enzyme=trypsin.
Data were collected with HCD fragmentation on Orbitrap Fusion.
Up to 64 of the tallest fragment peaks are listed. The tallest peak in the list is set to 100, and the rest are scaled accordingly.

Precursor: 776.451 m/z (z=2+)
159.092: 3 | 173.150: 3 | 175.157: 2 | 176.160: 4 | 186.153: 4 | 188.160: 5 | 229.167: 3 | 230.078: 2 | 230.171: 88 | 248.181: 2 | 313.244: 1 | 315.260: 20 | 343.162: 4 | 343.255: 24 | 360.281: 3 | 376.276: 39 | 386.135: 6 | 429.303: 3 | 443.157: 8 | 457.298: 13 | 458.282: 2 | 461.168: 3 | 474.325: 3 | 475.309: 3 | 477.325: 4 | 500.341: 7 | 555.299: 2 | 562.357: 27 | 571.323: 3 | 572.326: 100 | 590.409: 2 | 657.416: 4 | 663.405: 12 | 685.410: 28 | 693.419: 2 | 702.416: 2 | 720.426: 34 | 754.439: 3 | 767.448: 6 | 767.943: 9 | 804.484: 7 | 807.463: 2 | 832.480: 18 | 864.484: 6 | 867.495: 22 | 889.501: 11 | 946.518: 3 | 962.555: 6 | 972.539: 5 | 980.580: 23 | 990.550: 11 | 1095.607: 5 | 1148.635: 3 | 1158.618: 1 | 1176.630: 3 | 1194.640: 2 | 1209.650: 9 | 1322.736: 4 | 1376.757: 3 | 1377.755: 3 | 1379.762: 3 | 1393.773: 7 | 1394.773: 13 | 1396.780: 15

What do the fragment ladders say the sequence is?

Precursor m/z 776.451 at 2+ works out to 1550.887 Da neutral mass.

From a start of water plus a proton (19.018), the y ions read from the C-terminal end:
y1 376.276: +357.258 = K(+229.16)
y2 562.357: +186.081 = W
y3 663.405: +101.048 = T
y4 720.426: +57.021 = G
y5 867.495: +147.069 = F
y6 980.580: +113.085 = L/I
y7 1095.607: +115.027 = D
y8 1209.650: +114.043 = N
From the last y ion up to MH+: 342.24 = L/I with the terminal +229.16

b series read N-terminus first; origin at a proton (1.007):
b1 343.255: +342.248 = L/I with the terminal +229.16
b2 457.298: +114.043 = N
b3 572.326: +115.028 = D
b4 685.410: +113.084 = L/I
b5 832.480: +147.070 = F
b6 889.501: +57.021 = G
b7 990.550: +101.049 = T
b8 1176.630: +186.080 = W
From the final b ion to the full peptide (MH+, water subtracted): 357.25 = K(+229.16)

The match is (+229.16)-LNDLFGTWK(+229.16) (calculated mass 1550.886 Da). The steps do not tell L from I, so the letters chosen there are not shown by the ladders.

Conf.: near certain, 99%
Explained peaks: Imm-W at 159.092 | ND internal at 230.078 | tag ion at 230.171 | a1 at 315.260 | NDL internal at 343.162 | b1 at 343.255 | y1 at 376.276 | a2 at 429.303 | b2 at 457.298 | b3-NH3 at 555.299 | y2 at 562.357 | b3 at 572.326 | a4 at 657.416 | y3 at 663.405 | b4 at 685.410 | y4-H2O at 702.416 | y4 at 720.426 | precursor-H2O^2 at 767.448 | precursor-NH3^2 at 767.943 | a5 at 804.484 | b5 at 832.480 | y5 at 867.495 | b6 at 889.501 | a7 at 962.555 | b7-H2O at 972.539 | y6 at 980.580 | b7 at 990.550 | y7 at 1095.607 | a8 at 1148.635 | b8-H2O at 1158.618 | b8 at 1176.630 | y8 at 1209.650